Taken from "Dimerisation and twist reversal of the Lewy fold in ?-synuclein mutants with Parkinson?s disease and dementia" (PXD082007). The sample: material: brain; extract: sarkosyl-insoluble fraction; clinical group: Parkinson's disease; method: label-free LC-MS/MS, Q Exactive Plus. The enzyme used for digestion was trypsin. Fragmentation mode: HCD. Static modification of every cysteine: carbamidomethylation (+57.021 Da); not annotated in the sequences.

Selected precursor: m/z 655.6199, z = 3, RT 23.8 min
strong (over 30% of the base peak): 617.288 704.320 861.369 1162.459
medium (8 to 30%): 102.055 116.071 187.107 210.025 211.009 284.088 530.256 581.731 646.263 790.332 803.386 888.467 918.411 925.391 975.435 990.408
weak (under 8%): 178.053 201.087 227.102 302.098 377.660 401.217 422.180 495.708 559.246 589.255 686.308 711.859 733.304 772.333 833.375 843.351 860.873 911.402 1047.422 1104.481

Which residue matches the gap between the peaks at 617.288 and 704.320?
The separation is 87.032, consistent with serine (S) at residue mass 87.032.

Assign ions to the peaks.
ion	m/z
a1	102.06
y1	116.07
int(VS)	187.11
int(AE)	201.09
y2-H2O	227.10
int(EGD-H2O)	284.09
int(EGD)	302.10
y3	401.22
b9-H2O^2	422.18
b10^2	495.71
y4	530.26
b5	559.25
b12^2	581.73
y5	617.29
y6-H2O	686.31
y6	704.32
b7	733.30
b8	790.33
y7	803.39
a9	833.38
b9-H2O	843.35
b17^2	860.87
b9	861.37
y8	918.41
b18^2	925.39
y9	975.44
b10	990.41
b11	1047.42
y10	1104.48
b12	1162.46

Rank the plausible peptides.
EDRSASSGAEGDVSSEREP
How sure: high